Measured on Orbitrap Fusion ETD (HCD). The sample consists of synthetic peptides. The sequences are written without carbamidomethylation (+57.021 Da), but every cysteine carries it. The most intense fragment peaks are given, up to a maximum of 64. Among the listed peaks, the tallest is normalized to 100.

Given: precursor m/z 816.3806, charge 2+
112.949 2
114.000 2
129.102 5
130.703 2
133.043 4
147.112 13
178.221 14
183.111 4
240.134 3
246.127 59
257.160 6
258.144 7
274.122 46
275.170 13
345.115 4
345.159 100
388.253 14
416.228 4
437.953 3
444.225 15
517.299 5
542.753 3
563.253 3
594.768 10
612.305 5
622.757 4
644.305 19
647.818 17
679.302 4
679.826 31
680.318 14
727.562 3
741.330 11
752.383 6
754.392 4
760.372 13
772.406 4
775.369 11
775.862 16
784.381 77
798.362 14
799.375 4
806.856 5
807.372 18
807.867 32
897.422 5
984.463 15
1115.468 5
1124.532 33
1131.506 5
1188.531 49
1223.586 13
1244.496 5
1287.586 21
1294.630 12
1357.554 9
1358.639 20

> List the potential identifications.
- CLAVGM[Oxidation]SHNEELQK | confident

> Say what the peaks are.
y1 at 147.112, y2 at 275.170, y3 at 388.253, y4 at 517.299, y6 at 760.372, y7 at 897.422, y8 at 984.463, y9 at 1131.506, y10 at 1188.531, y10^2 at 594.768, y11 at 1287.586, y11^2 at 644.305, y12 at 1358.639, y12^2 at 679.826, b2 at 274.122, b3 at 345.159, b4 at 444.225, b10 at 1115.468, b11 at 1244.496, b11^2 at 622.757, b12 at 1357.554, b12^2 at 679.302, y1-H2O at 129.102, y2-H2O at 257.160, y2-NH3 at 258.144, y10-CH4SO at 1124.532, y11-CH4SO at 1223.586, y11-CH4SO^2 at 612.305, y12-CH4SO at 1294.630, y12-CH4SO^2 at 647.818, a1 at 133.043, a2 at 246.127, a4 at 416.228, parent-CH4SO^2 at 784.381, parent-H2O^2 at 807.372, parent-NH3^2 at 807.867, y12^2 isotope at 680.318

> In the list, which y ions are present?
y1, y2, y3, y4, y6, y7, y8, y9, y10, y11 and y12.

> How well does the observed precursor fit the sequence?
Theoretical m/z = 816.3794, thus error = +1.4 ppm.